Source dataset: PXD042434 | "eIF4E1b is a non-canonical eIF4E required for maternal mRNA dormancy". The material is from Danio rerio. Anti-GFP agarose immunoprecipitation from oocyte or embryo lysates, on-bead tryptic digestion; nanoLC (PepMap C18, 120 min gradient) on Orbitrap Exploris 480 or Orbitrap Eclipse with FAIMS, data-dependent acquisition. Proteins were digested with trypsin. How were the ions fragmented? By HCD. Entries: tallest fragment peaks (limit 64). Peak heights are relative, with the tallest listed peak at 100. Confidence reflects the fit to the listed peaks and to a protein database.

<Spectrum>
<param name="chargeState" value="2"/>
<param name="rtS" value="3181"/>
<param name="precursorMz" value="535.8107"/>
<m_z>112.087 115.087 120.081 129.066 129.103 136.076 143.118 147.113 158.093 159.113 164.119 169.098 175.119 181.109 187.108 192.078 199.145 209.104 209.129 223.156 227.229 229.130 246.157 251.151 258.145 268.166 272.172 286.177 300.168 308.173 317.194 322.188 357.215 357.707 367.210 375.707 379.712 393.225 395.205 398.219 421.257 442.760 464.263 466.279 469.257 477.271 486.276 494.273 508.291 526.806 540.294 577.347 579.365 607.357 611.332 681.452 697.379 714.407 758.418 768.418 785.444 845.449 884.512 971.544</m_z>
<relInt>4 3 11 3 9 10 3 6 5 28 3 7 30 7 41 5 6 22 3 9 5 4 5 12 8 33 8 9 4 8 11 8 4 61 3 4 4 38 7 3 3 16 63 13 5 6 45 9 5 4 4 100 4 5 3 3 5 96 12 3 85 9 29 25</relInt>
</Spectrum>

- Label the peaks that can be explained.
  112.087 (immonium R-17), 120.081 (immonium F), 158.093 (y1-17), 159.113 (a2), 169.098 (b2-18), 175.119 (y1), 181.109 (internal-AH-28), 187.108 (b2), 209.104 (internal-AH), 223.156 (internal-HL-28), 229.130 (y2-17), 246.157 (y2), 251.151 (internal-HL), 258.145 (internal-SVA), 268.166 (b3-18), 286.177 (b3), 300.168 (y3-17), 308.173 (internal-VAH), 317.194 (y3), 322.188 (internal-AHL), 357.215 (b4), 357.707 (y6^2+), 393.225 (y7^2+), 395.205 (internal-SVAH), 398.219 (internal-HLF), 421.257 (internal-VAHL), 442.760 (y8^2+), 464.263 (y4), 466.279 (a5), 469.257 (internal-AHLF), 477.271 (y9-18^2+), 486.276 (y9^2+), 494.273 (b5), 526.806 (precursor-18^2+), 577.347 (y5), 579.365 (a6), 607.357 (b6), 697.379 (y6-17), 714.407 (y6), 768.418 (y7-17), 785.444 (y7), 884.512 (y8), 971.544 (y9)

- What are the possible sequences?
  VSVAHLFAAR
Estimated probability: 99%